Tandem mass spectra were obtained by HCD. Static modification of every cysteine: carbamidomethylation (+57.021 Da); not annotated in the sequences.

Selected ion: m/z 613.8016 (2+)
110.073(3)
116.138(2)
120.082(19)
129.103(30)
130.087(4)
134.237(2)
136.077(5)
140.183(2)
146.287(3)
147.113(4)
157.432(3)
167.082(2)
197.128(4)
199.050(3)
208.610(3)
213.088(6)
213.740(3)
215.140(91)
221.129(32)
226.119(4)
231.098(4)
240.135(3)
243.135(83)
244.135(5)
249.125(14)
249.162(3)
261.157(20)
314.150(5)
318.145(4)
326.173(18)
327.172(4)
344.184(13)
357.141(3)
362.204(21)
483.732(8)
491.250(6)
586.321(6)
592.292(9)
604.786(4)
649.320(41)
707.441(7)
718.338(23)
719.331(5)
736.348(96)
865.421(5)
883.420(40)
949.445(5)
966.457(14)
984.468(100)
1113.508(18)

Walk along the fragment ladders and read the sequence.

Precursor m/z = 613.8016, charge = 2+, neutral mass = 1225.589 Da.

The y ladder begins at 19.018 (water plus a proton) and is read from the C-terminus:
y1 147.113: +128.095 = K
y2 261.157: +114.044 = N
y3 362.204: +101.047 = T
y5 592.292: +230.088 = a gap that fits E + T (order open)
y6 649.320: +57.028 = G
y8 883.420: +234.100 = a gap that fits A + Y, or F + S, or H + P (order open)
y9 984.468: +101.048 = T
y10 1113.508: +129.040 = E
Spacing between the final y ion and MH+: 113.09 = L/I

From the N-terminus, the b series, with one proton (1.007) as its origin:
b2 243.135: +242.128 = a gap that fits E + L/I, or K + N (order open)
b3 344.184: +101.049 = T
b4 491.250: +147.066 = F
b(n) 736.348: +245.098 = a gap that fits M + N (order open)
b(n) 966.457: +230.109 = a gap that fits E + T, or M + V (order open)
Interval from the last b ion to the full peptide (MH+ less H2O): 242.13 = a gap that fits E + L/I, or K + N (order open)

Given the precursor mass, the b ion at 491.250 and the y ion at 649.320 break bonds that are 87.03 apart: S
Given the precursor mass, the b ion at 736.348 and the y ion at 592.292 break bonds that are 101.04 apart: T
Given the precursor mass, the b ion at 736.348 and the y ion at 362.204 break bonds that are 129.05 apart: E

Peptide matched to the spectrum: LETFSGTETNK, computed mass 1225.583 Da. The masses do not tell L from I, so that choice is not read from the ladders.

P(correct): 99%
Fragment ions: y9 at 984.468, b7 at 736.348, a2 at 215.140, b2 at 243.135, y6 at 649.320, y8 at 883.420, TF-CO internal at 221.129, y1-H2O at 129.103, b7-H2O at 718.338, y3 at 362.204, y2 at 261.157, immonium F at 120.082, y10 at 1113.508, b3-H2O at 326.173, TF internal at 249.125, b9 at 966.457, b3 at 344.184, y5 at 592.292, y9-H2O++ at 483.732, b4 at 491.250, ET-H2O internal at 213.088, y7-NH3 at 719.331, y8-H2O at 865.421, precursor-H2O++ at 604.786, y1-NH3 at 130.087, ET internal at 231.098, y1 at 147.113